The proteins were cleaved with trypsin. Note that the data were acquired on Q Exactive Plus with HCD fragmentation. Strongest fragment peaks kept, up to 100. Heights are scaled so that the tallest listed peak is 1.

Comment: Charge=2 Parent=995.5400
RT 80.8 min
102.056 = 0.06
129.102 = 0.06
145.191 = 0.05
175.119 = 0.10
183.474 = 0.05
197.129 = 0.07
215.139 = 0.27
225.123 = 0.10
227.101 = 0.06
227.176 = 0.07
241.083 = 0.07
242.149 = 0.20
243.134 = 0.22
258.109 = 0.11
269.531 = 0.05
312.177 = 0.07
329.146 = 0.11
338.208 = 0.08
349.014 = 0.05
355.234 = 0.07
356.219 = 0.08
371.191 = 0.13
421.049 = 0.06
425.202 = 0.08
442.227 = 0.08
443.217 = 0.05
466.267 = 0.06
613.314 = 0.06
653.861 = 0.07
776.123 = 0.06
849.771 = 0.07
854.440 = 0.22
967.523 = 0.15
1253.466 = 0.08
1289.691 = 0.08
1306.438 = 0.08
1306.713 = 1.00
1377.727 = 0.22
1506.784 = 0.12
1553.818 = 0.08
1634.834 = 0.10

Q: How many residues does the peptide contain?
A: Length: 17 residues.

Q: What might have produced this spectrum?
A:
1. EILQEAPELITEQLAHR (confidence 99%)

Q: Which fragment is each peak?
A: 102.056 is a1 | 175.119 is y1 | 215.139 is a2 | 225.123 is b2-H2O | 227.101 is internal PE | 227.176 is internal IL | 242.149 is internal LQ | 243.134 is b2 | 258.109 is internal QE | 312.177 is y2 | 329.146 is internal QEA | 338.208 is b3-H2O | 355.234 is internal ILQ | 356.219 is b3 | 371.191 is internal LQE | 442.227 is internal LQEA | 466.267 is b4-H2O | 613.314 is b5 | 653.861 is y11^2+ | 854.440 is y7 | 967.523 is y8 | 1289.691 is y11-NH3 | 1306.713 is y11 | 1377.727 is y12 | 1506.784 is y13 | 1634.834 is y14

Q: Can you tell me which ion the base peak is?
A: Assignment for m/z 1306.713: y11, i.e. the last 11 residues (PELITEQLAHR), charge 1+.

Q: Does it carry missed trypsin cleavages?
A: Zero.

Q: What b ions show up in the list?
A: b2, b3 and b5.